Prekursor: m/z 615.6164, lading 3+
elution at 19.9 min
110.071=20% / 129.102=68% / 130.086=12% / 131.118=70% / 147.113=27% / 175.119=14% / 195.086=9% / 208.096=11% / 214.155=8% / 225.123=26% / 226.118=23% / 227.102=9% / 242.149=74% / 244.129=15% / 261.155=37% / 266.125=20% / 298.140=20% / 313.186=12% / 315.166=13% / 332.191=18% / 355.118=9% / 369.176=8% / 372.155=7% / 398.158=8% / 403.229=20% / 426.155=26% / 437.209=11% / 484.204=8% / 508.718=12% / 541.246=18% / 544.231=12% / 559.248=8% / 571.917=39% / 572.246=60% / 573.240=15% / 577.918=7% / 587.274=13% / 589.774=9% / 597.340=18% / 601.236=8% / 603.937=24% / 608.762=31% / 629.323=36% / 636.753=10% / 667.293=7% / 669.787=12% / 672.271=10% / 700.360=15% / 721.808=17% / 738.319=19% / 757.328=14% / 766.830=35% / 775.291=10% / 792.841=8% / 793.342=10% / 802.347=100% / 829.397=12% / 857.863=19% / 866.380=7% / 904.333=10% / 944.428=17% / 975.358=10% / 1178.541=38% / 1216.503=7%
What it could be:
  LQAGHC(cam)PHDEAPEAANK (confidence 0.99)
Elemental formula: C76H117N25O27S | Calculated mass: 1843.8271 Da | Intensity explained: 71% | Observed mass: 1843.827 Da | Residues whose order the peaks leave open: P12-E13
Interpreted peaks:
110.07 immonium H
129.10 y(1)-H2O
130.09 y(1)-NH3
147.11 y(1)
195.09 internal GH
214.16 a(2)
225.12 b(2)-NH3
227.10 internal PE
242.15 b(2)
244.13 y(2)-NH3
261.16 y(2)
266.13 internal AGH
298.14 internal EAP
313.19 b(3)
315.17 y(6)²⁺
332.19 y(3)
355.12 internal GHC(cam)
369.18 internal APEA
403.23 y(4)
426.16 internal AGHC(cam)
508.72 b(9)²⁺
541.25 y(10)²⁺
573.24 b(10)²⁺
577.92 y(16)³⁺
589.77 y(11)²⁺
608.76 b(11)²⁺
629.32 y(6)
667.29 b(6)
669.79 y(12)²⁺
700.36 y(7)
721.81 b(13)²⁺
738.32 y(13)²⁺
757.33 b(14)²⁺
766.83 y(14)²⁺
792.84 b(15)²⁺
793.34 y(15)-H2O²⁺
802.35 y(15)²⁺
829.40 y(8)
857.86 y(16)-NH3²⁺
866.38 y(16)²⁺
944.43 y(9)
1178.54 y(11)
1216.50 b(11)

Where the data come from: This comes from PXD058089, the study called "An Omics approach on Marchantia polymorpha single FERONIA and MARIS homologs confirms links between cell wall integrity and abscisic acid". The sample derives from Marchantia polymorpha. Experimental condition: run type: fraction series; material: thallus with rhizoids; pooled conditions: Tak-1, Tak-2, Mpfer-1, Mpmri-1; extract: strong cation exchange fractionation; fraction: SCX fraction 8. Protease for the digest: trypsin. Instrument = Q Exactive Plus; fragmentation = HCD.